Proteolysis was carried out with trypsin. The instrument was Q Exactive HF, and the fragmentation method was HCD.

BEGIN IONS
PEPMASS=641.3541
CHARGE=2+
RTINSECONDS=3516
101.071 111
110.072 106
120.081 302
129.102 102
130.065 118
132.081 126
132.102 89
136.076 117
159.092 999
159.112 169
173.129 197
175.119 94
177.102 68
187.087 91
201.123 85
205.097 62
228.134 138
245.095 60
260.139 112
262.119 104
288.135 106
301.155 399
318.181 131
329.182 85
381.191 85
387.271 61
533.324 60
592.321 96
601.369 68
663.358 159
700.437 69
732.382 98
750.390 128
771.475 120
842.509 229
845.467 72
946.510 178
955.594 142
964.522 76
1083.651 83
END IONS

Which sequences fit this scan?
1. ININHASITWL - 0.99

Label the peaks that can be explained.
immonium W = 159.092; b(9)-H2O = 946.510; b(6) = 663.358; b(2) = 228.134; y(2) = 318.181; b(7) = 750.390; immonium H = 110.072; b(7)-H2O = 732.382; b(5) = 592.321; y(1) = 132.102; b(9) = 964.522; b(8)-H2O = 845.467

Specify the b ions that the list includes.
b2, b5, b6, b7 and b9.

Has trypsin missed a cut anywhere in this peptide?
Count: 0.

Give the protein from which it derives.
Serine/threonine-protein phosphatase Pgam5, mitochondrial (Pgam5, O46084), residues 243 to 253.